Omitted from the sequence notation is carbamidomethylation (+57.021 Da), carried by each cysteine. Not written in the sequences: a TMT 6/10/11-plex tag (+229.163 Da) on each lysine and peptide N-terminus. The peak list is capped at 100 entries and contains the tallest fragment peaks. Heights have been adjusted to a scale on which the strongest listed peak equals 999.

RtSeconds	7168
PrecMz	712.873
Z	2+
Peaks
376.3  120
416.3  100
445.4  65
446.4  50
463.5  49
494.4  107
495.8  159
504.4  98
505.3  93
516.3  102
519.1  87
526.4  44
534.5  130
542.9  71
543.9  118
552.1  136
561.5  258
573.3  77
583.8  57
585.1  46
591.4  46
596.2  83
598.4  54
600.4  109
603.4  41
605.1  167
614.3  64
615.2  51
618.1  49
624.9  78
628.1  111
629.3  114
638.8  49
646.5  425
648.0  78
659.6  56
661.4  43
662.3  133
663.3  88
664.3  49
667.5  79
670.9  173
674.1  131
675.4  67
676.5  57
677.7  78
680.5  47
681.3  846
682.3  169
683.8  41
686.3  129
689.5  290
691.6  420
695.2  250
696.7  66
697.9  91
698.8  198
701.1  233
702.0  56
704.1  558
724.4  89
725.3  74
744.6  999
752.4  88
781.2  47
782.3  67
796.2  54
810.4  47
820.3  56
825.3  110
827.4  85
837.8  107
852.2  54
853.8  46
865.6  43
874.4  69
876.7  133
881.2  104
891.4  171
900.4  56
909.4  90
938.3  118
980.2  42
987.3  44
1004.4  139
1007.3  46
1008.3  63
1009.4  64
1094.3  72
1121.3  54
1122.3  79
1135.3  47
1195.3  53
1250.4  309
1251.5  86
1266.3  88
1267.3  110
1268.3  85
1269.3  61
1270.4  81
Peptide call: TNAIDFLMDR (confident)
Calculated mass: 1423.7332 Da | Share of listed intensity explained: 31% | Bond coverage: 7 of 9 | Protein's organism: Homo sapiens | Neutral mass: 1423.731 Da
Peak assignments:
445.4  b2
516.3  b3
629.3  b4
681.3  y5
682.3  y5 iso1
704.1  prec-H2O²⁺
744.6  b5
796.2  y6
874.4  b6-NH3
891.4  b6
909.4  y7
1004.4  b7
1250.4  b9
1251.5  b9 iso1

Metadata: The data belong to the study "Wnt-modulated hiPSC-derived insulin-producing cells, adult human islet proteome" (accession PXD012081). This sample is of Homo sapiens origin. Experimental condition: run type: fraction series; material: hiPSC-derived pancreatic endocrine cells and adult pancreatic islets (mixed in TMT pool); extract: basic pH reversed-phase peptide fraction. Protein cleavage by trypsin. Run on Orbitrap Fusion, fragmented with CID. Expect fragment mass errors of up to 0.5 m/z.